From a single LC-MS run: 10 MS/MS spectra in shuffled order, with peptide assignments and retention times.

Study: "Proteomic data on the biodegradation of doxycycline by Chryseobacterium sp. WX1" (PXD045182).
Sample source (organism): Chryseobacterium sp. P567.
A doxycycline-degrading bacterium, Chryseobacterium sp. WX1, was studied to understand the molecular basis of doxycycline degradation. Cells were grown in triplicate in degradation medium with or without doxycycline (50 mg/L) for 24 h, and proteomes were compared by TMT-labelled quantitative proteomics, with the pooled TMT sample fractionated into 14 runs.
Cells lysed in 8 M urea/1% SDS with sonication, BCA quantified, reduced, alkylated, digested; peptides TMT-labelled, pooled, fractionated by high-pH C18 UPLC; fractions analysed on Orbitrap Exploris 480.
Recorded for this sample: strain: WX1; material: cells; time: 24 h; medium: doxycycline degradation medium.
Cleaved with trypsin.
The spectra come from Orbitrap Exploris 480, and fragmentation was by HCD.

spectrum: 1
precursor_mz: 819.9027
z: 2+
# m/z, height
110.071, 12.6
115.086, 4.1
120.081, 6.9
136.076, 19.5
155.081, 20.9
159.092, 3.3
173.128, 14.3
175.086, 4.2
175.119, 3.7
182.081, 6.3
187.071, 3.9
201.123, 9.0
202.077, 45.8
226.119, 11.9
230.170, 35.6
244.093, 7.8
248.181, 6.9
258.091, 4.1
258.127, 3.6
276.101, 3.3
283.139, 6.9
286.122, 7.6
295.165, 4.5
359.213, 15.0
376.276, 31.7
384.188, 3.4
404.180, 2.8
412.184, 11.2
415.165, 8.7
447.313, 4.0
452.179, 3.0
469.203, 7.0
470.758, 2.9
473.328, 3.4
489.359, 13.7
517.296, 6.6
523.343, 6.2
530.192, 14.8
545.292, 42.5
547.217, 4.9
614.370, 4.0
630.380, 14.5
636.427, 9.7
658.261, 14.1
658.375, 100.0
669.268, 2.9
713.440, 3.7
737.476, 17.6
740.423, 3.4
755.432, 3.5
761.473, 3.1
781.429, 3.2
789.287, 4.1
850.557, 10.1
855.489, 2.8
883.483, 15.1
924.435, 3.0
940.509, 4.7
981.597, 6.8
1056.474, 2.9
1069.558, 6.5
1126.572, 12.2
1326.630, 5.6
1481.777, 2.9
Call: (tmt)-EWIPQGEGMSLY, 0.99
Fragment ions:
182.081  y1+
295.165  y2+
359.213  b1+
545.292  b2+
658.375  b3+
755.432  b4+
883.483  b5+
940.509  b6+
1069.558  b7+
1126.572  b8+
1326.630  b10-H2O+
517.296  a2+
630.380  a3+
855.489  a5+
244.093  int. GEG
258.091  int. GMS-H2O
276.101  int. GMS
283.139  int. PQG
412.184  int. PQGE
469.203  int. PQGEG
136.076  imm. Y
159.092  imm. W
230.170  cleaved tag
Eluted at 40.9 min

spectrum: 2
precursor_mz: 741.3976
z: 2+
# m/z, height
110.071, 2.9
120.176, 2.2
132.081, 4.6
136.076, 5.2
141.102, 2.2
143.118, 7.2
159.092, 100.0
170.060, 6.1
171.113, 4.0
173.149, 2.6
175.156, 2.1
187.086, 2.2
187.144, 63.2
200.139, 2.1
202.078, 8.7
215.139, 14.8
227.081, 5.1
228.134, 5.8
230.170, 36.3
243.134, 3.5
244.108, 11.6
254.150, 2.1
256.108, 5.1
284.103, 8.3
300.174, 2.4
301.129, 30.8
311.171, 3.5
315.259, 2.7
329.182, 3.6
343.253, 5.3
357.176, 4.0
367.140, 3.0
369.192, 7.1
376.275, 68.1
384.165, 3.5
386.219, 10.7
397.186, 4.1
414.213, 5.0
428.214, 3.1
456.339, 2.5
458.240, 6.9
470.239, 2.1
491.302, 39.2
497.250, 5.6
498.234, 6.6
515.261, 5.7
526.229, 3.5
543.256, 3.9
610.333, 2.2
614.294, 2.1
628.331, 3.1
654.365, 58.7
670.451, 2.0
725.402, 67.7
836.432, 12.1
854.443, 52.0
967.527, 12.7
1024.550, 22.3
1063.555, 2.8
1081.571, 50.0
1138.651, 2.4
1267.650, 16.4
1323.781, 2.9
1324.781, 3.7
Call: TIWGGLEAYDK(tmt), 0.99
Fragment ions:
376.275  y1+
491.302  y2+
654.365  y3+
725.402  y4+
854.443  y5+
967.527  y6+
1024.550  y7+
1081.571  y8+
1267.650  y9+
215.139  b2+
458.240  b4+
515.261  b5+
836.432  y5-H2O+
1063.555  y8-H2O+
497.250  b5-H2O+
610.333  b6-H2O+
187.144  a2+
143.118  int. GL-CO
171.113  int. GL
228.134  int. GGL
243.134  int. LE
244.108  int. WG
301.129  int. WGG
357.176  int. GGLE
414.213  int. IWGG
136.076  imm. Y
159.092  imm. W
230.170  cleaved tag
Eluted at 34.1 min

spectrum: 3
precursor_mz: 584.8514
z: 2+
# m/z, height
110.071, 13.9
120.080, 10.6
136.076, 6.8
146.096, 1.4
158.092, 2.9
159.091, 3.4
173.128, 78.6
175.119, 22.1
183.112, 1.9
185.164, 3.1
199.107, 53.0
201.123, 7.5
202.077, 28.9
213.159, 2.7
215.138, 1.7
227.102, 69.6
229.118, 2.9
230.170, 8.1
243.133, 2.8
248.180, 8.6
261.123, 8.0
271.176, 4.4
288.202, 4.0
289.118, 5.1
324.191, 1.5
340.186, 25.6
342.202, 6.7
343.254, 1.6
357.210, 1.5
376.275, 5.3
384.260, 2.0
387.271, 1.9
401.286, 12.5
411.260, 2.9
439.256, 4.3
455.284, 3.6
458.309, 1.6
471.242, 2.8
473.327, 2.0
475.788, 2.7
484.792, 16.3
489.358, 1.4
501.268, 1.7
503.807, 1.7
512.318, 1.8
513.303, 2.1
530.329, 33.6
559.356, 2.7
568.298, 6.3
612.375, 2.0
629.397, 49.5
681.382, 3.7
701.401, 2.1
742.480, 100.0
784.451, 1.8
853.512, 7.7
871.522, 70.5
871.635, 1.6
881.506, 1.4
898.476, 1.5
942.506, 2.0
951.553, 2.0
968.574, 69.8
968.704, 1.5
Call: SIPELVEILR, 0.99
Fragment ions:
175.119  y1+
288.202  y2+
401.286  y3+
530.329  y4+
629.397  y5+
742.480  y6+
871.522  y7+
968.574  y8+
484.792  y8++
201.123  b2+
158.092  y1-NH3+
271.176  y2-NH3+
384.260  y3-NH3+
512.318  y4-H2O+
513.303  y4-NH3+
612.375  y5-NH3+
853.512  y7-H2O+
951.553  y8-NH3+
475.788  y8-H2O++
183.112  b2-H2O+
173.128  a2+
185.164  int. LV-CO
199.107  int. PE-CO
213.159  int. LV
215.138  int. EL-CO
227.102  int. PE
229.118  int. VE
243.133  int. EL
324.191  int. ELV-H2O
340.186  int. IPE
342.202  int. ELV
439.256  int. PELV
455.284  int. LVEI
471.242  int. ELVE
568.298  int. PELVE
681.382  int. PELVEI
Eluted at 40.8 min

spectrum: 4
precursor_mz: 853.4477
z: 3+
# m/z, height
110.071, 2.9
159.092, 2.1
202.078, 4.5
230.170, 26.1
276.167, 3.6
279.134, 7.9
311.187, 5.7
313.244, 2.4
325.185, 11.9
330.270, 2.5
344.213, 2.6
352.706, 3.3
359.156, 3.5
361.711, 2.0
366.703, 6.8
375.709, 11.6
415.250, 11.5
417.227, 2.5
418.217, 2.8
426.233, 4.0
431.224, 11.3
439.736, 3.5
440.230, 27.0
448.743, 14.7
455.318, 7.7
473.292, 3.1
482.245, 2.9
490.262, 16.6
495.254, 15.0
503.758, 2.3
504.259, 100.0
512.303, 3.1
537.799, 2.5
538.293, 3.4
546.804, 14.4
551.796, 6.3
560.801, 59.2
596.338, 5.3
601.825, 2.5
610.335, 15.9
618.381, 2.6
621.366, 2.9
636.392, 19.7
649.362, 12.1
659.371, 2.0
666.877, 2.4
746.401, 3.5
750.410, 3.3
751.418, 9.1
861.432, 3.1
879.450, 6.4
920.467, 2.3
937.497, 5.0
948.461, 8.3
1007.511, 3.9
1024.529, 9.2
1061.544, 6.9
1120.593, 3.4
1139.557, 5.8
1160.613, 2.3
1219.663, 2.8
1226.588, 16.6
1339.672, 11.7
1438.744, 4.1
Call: (tmt)-NAPHTEQLVISDSWDK(tmt)PY, 0.99
Fragment ions:
279.134  y2+
636.392  y3+
751.418  y4+
937.497  y5+
1024.529  y6+
1139.557  y7+
1226.588  y8+
1339.672  y9+
1438.744  y10+
344.213  b1+
415.250  b2+
512.303  b3+
649.362  b4+
325.185  b4++
750.410  b5+
375.709  b5++
879.450  b6+
440.230  b6++
1007.511  b7+
504.259  b7++
1120.593  b8+
560.801  b8++
1219.663  b9+
610.335  b9++
666.877  b10++
618.381  y3-H2O+
920.467  y5-NH3+
366.703  b5-H2O++
431.224  b6-H2O++
495.254  b7-H2O++
551.796  b8-H2O++
601.825  b9-NH3++
621.366  a4+
359.156  int. TEQ
455.318  int. K(tmt)P
473.292  int. DK(tmt)
659.371  int. WDK(tmt)
746.401  int. SWDK(tmt)
110.071  imm. H
159.092  imm. W
230.170  cleaved tag
Eluted at 33.8 min

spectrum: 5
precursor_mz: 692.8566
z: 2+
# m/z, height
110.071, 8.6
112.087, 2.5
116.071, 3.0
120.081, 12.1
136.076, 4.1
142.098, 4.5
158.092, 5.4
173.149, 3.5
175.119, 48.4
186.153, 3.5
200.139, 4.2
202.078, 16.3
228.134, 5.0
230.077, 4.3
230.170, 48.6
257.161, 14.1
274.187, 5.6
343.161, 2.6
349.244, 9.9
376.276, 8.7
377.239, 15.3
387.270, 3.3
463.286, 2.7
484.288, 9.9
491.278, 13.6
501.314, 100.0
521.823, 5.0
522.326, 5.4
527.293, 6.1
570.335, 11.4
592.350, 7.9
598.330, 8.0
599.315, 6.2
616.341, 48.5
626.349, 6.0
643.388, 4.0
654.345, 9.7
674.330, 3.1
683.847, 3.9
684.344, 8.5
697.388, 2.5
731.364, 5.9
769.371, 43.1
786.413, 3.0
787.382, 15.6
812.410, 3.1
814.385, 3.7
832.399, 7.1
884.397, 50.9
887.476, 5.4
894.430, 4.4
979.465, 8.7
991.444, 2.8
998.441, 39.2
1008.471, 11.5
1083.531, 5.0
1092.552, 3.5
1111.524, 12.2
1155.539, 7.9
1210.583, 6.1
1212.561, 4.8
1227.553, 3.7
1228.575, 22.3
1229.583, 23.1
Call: (tmt)-FNYDN(deam)NIVR, 0.99
Fragment ions:
175.119  y1+
274.187  y2+
387.270  y3+
501.314  y4+
616.341  y5+
731.364  y6+
894.430  y7+
1008.471  y8+
377.239  b1+
491.278  b2+
654.345  b3+
769.371  b4+
884.397  b5+
998.441  b6+
1111.524  b7+
1210.583  b8+
158.092  y1-NH3+
257.161  y2-NH3+
484.288  y4-NH3+
599.315  y5-NH3+
991.444  y8-NH3+
349.244  a1+
463.286  a2+
626.349  a3+
1083.531  a7+
683.847  prec-H2O++
684.344  prec-NH3++
200.139  int. NI-CO
228.134  int. NI
230.077  int. N(deam)N
343.161  int. N(deam)NI
112.087  imm. R-NH3
120.081  imm. F
136.076  imm. Y
230.170  cleaved tag
Eluted at 27.5 min

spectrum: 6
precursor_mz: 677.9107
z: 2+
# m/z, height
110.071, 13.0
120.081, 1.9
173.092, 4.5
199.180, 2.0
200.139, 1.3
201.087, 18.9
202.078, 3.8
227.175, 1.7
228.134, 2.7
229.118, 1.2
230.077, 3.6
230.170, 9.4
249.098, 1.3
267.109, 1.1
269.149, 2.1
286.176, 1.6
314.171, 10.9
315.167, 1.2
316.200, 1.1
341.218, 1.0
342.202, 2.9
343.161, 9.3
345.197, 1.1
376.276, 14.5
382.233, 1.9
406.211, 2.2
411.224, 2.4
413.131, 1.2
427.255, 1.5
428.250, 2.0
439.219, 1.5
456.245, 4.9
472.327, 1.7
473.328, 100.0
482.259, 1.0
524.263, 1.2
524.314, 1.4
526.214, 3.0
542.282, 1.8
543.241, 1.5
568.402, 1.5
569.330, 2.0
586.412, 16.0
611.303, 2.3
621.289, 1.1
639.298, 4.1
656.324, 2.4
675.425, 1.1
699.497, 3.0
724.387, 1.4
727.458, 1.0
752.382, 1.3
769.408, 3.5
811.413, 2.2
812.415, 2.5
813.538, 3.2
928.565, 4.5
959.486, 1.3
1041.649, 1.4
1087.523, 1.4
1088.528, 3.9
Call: AEILDNLIPK(tmt), 0.99
Fragment ions:
376.276  y1+
473.328  y2+
586.412  y3+
699.497  y4+
813.538  y5+
928.565  y6+
1041.649  y7+
201.087  b2+
314.171  b3+
427.255  b4+
542.282  b5+
656.324  b6+
769.408  b7+
568.402  y3-H2O+
639.298  b6-NH3+
752.382  b7-NH3+
173.092  a2+
286.176  a3+
199.180  int. IL-CO
200.139  int. NL-CO
227.175  int. IL
228.134  int. NL
229.118  int. LD
230.077  int. DN
341.218  int. NLI
342.202  int. ILD
343.161  int. LDN
456.245  int. ILDN
230.170  cleaved tag
Eluted at 36.5 min

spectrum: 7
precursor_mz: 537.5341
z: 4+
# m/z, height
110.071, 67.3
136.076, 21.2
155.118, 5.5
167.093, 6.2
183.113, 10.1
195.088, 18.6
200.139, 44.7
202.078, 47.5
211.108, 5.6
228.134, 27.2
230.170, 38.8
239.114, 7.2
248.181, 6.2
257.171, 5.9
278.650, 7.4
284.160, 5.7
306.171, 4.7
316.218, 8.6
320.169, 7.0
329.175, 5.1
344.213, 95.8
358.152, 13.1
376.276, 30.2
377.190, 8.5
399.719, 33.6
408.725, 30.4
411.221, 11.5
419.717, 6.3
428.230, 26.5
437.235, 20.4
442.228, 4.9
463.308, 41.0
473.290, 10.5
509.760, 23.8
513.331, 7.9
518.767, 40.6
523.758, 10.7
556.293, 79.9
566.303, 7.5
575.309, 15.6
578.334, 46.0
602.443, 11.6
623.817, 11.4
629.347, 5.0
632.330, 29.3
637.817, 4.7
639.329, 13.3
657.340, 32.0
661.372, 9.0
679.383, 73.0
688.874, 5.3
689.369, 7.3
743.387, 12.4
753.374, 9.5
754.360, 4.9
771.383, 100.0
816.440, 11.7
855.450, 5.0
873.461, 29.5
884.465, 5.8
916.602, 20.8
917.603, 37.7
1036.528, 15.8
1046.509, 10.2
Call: (tmt)-NPDTNINIYGHTDSK(tmt), 0.99
Fragment ions:
376.276  y1+
463.308  y2+
578.334  y3+
679.383  y4+
816.440  y5+
408.725  y5++
873.461  y6+
437.235  y6++
1036.528  y7+
518.767  y7++
575.309  y8++
632.330  y9++
688.874  y10++
344.213  b1+
556.293  b3+
657.340  b4+
771.383  b5+
884.465  b6+
661.372  y4-H2O+
399.719  y5-H2O++
855.450  y6-H2O+
428.230  y6-H2O++
509.760  y7-H2O++
566.303  y8-H2O++
623.817  y9-NH3++
639.329  b4-H2O+
753.374  b5-H2O+
754.360  b5-NH3+
316.218  a1+
629.347  a4+
743.387  a5+
167.093  int. GH-CO
195.088  int. GH
200.139  int. NI-CO
228.134  int. NI
239.114  int. HT
358.152  int. YGH
110.071  imm. H
136.076  imm. Y
230.170  cleaved tag
689.369  y10++ 13C
Eluted at 24.3 min

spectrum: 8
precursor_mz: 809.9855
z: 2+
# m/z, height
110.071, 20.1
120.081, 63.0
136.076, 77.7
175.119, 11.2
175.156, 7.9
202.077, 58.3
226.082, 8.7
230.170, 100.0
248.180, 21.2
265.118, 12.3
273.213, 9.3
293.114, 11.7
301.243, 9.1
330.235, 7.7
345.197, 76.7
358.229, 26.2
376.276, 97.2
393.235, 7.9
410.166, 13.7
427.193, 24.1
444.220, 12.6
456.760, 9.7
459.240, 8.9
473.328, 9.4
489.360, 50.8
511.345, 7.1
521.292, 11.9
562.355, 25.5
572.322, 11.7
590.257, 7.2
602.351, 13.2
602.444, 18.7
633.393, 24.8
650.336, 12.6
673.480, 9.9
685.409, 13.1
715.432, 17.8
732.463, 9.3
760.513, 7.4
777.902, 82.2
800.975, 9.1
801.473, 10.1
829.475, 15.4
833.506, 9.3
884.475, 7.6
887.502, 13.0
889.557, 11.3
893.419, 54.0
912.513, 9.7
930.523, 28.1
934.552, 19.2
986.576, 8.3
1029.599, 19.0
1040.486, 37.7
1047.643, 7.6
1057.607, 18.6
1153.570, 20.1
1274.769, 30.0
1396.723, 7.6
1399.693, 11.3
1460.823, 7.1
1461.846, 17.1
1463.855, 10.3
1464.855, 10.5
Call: (tmt)-N(deam)NLLTTVAWK(tmt), 0.99
Fragment ions:
376.276  y1+
562.355  y2+
633.393  y3+
732.463  y4+
833.506  y5+
934.552  y6+
1047.643  y7+
1274.769  y9+
345.197  b1+
459.240  b2+
572.322  b3+
685.409  b4+
887.502  b6+
986.576  b7+
1057.607  b8+
715.432  y4-NH3+
800.975  prec-H2O++
801.473  prec-NH3++
230.170  cleaved tag
Eluted at 40.2 min

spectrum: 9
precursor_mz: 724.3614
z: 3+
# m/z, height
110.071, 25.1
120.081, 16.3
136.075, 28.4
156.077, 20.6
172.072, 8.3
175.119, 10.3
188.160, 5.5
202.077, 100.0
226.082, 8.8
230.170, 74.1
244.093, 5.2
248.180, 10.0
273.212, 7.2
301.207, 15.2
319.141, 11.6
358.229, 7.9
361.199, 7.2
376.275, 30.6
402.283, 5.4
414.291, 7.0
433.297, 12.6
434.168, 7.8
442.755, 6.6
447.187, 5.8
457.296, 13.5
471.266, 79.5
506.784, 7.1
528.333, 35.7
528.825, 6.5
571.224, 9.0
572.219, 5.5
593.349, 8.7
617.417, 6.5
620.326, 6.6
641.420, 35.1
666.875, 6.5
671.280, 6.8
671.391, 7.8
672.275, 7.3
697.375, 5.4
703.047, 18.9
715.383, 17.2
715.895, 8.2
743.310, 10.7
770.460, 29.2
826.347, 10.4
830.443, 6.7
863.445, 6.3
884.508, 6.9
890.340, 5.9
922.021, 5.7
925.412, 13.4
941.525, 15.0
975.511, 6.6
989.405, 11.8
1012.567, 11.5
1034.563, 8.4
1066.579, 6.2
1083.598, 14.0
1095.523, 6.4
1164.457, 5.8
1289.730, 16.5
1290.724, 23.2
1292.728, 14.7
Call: (tmt)-QVALENGAAVVM(ox)ATHDYH, 0.99
Fragment ions:
156.077  y1+
319.141  y2+
434.168  y3+
571.224  y4+
672.275  y5+
743.310  y6+
890.340  y7+
989.405  y8+
358.229  b1+
457.296  b2+
528.333  b3+
641.420  b4+
770.460  b5+
884.508  b6+
941.525  b7+
1012.567  b8+
1083.598  b9+
826.347  y7-CH4SO+
925.412  y8-CH4SO+
1095.523  y10-CH4SO+
1066.579  b9-NH3+
110.071  imm. H
136.075  imm. Y
230.170  cleaved tag
Eluted at 29.4 min

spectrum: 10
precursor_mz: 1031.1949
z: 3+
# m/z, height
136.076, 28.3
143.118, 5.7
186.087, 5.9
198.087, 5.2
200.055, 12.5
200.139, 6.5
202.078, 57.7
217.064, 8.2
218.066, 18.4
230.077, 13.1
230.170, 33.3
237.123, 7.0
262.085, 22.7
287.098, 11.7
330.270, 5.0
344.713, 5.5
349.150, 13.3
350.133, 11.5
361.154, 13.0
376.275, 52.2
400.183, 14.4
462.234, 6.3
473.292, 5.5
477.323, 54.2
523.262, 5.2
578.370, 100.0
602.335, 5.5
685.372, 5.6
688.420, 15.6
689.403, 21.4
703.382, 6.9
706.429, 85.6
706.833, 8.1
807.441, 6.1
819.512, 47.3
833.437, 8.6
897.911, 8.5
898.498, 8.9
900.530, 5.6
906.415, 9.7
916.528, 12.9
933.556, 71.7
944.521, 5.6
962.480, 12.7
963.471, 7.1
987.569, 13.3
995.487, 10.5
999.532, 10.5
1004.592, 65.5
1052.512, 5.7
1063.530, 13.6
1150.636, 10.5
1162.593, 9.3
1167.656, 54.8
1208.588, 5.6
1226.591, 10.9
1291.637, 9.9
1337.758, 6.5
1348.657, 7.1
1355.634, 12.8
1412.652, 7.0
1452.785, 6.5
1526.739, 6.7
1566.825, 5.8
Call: M(ox)NVDK(tmt)ETYEGLNDGLYANLQTTK(tmt), 0.99
Fragment ions:
376.275  y1+
477.323  y2+
578.370  y3+
706.429  y4+
819.512  y5+
933.556  y6+
1004.592  y7+
1167.656  y8+
1337.758  y10+
1452.785  y11+
1566.825  y12+
262.085  b2+
361.154  b3+
833.437  b5+
962.480  b6+
1063.530  b7+
1226.591  b8+
1355.634  b9+
1412.652  b10+
706.833  b10++
906.415  b14++
688.420  y4-H2O+
689.403  y4-NH3+
344.713  y4-H2O++
916.528  y6-NH3+
987.569  y7-NH3+
1150.636  y8-NH3+
198.087  b2-CH4SO+
999.532  b7-CH4SO+
523.262  b7-H2O++
1162.593  b8-CH4SO+
1208.588  b8-H2O+
1291.637  b9-CH4SO+
1348.657  b10-CH4SO+
897.911  b14-NH3++
186.087  int. AN
230.077  int. ND
287.098  int. NDG
349.150  int. YAN
350.133  int. YEG
400.183  int. GLND
462.234  int. LYAN
473.292  int. DK(tmt)
602.335  int. DK(tmt)E
703.382  int. DK(tmt)ET
136.076  imm. Y
230.170  cleaved tag
Eluted at 32.8 min